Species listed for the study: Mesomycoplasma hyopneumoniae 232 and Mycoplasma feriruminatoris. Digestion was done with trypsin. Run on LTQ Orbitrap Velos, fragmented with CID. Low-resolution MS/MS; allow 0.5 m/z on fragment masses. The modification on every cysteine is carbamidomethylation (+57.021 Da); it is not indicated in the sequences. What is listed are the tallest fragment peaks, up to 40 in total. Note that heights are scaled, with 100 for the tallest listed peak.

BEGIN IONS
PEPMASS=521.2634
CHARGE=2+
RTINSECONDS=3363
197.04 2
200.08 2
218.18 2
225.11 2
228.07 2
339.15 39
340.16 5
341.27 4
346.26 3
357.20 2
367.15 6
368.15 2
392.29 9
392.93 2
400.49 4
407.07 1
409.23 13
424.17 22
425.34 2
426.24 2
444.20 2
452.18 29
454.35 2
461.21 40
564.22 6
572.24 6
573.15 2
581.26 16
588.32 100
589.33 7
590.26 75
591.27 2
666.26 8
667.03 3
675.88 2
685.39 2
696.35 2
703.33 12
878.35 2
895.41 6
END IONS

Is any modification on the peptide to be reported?
Yes, it is modified: cyclisation to pyroglutamate on the N-terminus.

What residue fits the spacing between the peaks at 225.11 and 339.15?
The distance between the peaks is 114.04, which fits the residue mass of asparagine (N), 114.04.

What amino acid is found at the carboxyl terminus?
K = lysine.

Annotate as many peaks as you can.
218.18 y2 +AK
346.26 y3 +Q
461.21 y4 +D
590.26 y5 +E
703.33 y6 +L
409.23 y7^2 +N
225.11 b2 +(-17.03)-QI
339.15 b3 +N
452.18 b4 +L
581.26 b5 +E
696.35 b6 +D
895.41 b8 +QA
444.20 y4-17
572.24 y5-18
564.22 b5-17
197.04 a2
424.17 a4
591.27 y5 M+1

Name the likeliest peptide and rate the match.
#1 (-17.03)-QINLEDQAK: confident, 99%